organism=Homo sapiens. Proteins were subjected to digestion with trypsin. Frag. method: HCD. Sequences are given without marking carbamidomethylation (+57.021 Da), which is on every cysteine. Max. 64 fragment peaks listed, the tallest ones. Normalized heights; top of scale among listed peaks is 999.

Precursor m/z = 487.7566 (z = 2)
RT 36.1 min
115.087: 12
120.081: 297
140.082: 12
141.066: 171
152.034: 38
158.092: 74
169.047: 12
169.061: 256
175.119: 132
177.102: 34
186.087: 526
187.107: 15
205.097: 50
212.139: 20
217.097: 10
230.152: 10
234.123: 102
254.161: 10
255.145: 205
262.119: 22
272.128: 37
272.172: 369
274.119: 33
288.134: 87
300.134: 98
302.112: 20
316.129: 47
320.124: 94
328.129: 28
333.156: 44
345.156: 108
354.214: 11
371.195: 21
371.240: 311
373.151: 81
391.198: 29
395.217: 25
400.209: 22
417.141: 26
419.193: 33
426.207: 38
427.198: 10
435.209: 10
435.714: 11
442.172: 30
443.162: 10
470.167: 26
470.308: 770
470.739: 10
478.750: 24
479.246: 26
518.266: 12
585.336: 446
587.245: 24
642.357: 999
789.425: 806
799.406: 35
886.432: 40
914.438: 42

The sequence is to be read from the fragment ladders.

A neutral mass of 973.499 Da follows from the precursor at m/z 487.7566 with charge 2+.

Start at 19.018 (water plus a proton) and follow the y series from the C-terminus:
y1 175.119: +156.101 = R
y2 272.172: +97.053 = P
y3 371.240: +99.068 = V
y4 470.308: +99.068 = V
y5 585.336: +115.028 = D
y6 642.357: +57.021 = G
y7 789.425: +147.068 = F
Final y -> MH+: 185.08 = a gap that fits A + N, or G + Q (order open)

The b series goes from the N-terminus, and its starting value is a proton (1.007):
b2 186.087: +185.080 = a gap that fits A + N, or G + Q (order open)
b3 333.156: +147.069 = F

These singly charged ions give only part of the sequence: <185.080>FGDVVPR.

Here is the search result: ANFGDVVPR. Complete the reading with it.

185.080 = AN (calculated 185.080)
The whole peptide comes to 973.498 Da, against 973.499 measured.

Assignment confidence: confident
Marked peaks: 175.12 is y1, 272.17 is y2, 371.24 is y3, 470.31 is y4, 585.34 is y5, 642.36 is y6, 789.43 is y7, 395.22 is y7++, 186.09 is b2, 333.16 is b3, 254.16 is y2-H2O, 255.15 is y2-NH3, 354.21 is y3-NH3, 169.06 is b2-NH3, 316.13 is b3-NH3, 373.15 is b4-NH3, 587.25 is b6-NH3, 158.09 is a2, 478.75 is parent-H2O++, 479.25 is parent-NH3++, 177.10 is internal FG-CO, 205.10 is internal FG, 234.12 is internal NF-CO, 262.12 is internal NF, 320.12 is internal FGD, 371.20 is internal GDVV, 419.19 is internal FGDV, 120.08 is F immonium